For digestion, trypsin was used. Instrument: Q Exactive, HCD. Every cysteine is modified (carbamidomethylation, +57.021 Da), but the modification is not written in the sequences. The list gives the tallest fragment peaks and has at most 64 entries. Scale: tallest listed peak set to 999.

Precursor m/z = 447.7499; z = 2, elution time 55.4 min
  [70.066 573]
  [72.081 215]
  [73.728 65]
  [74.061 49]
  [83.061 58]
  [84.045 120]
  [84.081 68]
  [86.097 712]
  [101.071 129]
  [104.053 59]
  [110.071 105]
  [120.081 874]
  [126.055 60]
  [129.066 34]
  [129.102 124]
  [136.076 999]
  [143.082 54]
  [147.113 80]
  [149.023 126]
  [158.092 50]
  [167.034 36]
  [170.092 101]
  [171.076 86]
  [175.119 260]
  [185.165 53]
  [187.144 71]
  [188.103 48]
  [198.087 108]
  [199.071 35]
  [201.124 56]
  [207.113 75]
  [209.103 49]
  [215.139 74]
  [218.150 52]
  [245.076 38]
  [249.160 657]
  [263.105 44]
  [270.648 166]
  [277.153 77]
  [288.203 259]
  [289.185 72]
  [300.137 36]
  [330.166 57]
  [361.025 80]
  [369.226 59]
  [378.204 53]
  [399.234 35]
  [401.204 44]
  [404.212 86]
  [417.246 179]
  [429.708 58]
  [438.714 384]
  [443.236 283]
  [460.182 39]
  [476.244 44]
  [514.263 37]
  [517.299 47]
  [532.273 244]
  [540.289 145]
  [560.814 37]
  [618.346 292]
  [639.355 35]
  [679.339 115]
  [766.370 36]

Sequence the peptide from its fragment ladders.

Precursor neutral mass is 893.485 Da (m/z 447.7499, charge state 2+).

y series read C-terminus first; origin at water plus a proton (19.018):
y1 147.113: +128.095 = K
y2 218.150: +71.037 = A
y3 289.185: +71.035 = A
y4 404.212: +115.027 = D
y5 517.299: +113.087 = L/I
y6 618.346: +101.047 = T
Difference between MH+ and the last y ion: 276.15 = a gap that fits L/I + Y (order open)

b series, reading in from the N-terminus, initial value a proton (1.007):
b2 277.153: +276.146 = a gap that fits L/I + Y (order open)
b3 378.204: +101.051 = T

Putting the steps together: [276.146 Da]TLDAAK. This is not a full sequence. Mass does not tell L from I, so L stands for either.

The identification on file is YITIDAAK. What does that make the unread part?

Gap 276.146 -> YI (276.147)
The whole peptide comes to 893.486 Da, against 893.485 measured.

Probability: 99%
Identified fragments: 136.076 immonium Y | 86.097 immonium L/I | 249.160 a2 | 618.346 y6 | 129.102 y1-H2O | 404.212 y4 | 147.113 y1 | 277.153 b2 | 289.185 y3 | 84.081 immonium K-NH3 | 330.166 internal-TID | 201.124 y2-NH3 | 378.204 b3 | 218.150 y2 | 74.061 immonium T | 517.299 y5 | 401.204 internal-TIDA
Probable second peptide in the scan: QSFDELR [z=2] - 175.119 y1 | 288.203 y2 | 417.246 y3 | 532.273 y4 | 679.339 y5 | 766.370 y6